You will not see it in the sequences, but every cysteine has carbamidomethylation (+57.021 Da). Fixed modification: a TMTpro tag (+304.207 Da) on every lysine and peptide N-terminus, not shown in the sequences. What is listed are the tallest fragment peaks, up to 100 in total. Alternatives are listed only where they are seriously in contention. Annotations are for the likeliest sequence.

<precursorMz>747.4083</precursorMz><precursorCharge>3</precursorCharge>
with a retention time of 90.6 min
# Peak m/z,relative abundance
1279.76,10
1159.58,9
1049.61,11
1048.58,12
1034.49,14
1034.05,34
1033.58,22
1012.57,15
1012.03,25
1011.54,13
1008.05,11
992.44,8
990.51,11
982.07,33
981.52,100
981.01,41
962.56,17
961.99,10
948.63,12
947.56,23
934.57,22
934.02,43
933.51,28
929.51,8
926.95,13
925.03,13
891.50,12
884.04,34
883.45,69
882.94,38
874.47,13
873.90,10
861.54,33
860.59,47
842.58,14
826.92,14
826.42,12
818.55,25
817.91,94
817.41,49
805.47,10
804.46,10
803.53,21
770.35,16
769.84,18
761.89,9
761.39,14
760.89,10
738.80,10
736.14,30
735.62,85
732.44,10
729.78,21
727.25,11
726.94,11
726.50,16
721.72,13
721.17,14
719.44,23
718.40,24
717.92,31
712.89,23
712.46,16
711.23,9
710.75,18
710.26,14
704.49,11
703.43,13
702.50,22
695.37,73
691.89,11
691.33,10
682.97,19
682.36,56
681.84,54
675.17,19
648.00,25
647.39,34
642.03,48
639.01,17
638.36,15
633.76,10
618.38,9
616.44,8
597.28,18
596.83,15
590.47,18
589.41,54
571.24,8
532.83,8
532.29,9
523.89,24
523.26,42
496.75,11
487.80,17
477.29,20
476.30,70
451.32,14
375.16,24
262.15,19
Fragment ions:
y2 +SR: 262.15
y3 +L: 375.16
y4 +T: 476.30
y5 +L: 589.41
y6 +L: 702.50
y7 +T: 803.53
y8 +G: 860.59
y9 +S: 947.56
y10 +T: 1048.58
b5: 891.50
b6 +T: 992.44
b9++ +AET: 647.39
b12++ +SGT: 769.84
b13++ +L: 826.42
b14++ +L: 883.45
b15++ +T: 933.51
b17++ +LS: 1034.05
y8-H2O: 842.58
b10-H2O++: 681.84
b13-H2O++: 817.41
b16-H2O++: 981.01
y4 isotope: 477.29
y5 isotope: 590.47
y6 isotope: 703.43
y7 isotope: 804.46
y8 isotope: 861.54
y9 isotope: 948.63
Putative peptide: WEVTATAETSGTLLTLSR
Estimated confidence: 90%
Mods: only the fixed ones
Calculated monoisotopic mass: 2239.2021 Da
Share of listed intensity explained: 33%
Cleavages seen: 12 of 17
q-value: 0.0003
Precursor neutral mass: 2239.203 Da

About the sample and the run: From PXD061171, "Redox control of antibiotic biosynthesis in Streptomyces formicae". The analysed material came from Streptomyces formicae. Sample details: material: whole-cell biomass; medium: SFM agar; time: 5 days growth. The digest was prepared with trypsin. MS/MS on Orbitrap Eclipse, fragmentation by CID. Fragment tolerance: 0.5 m/z.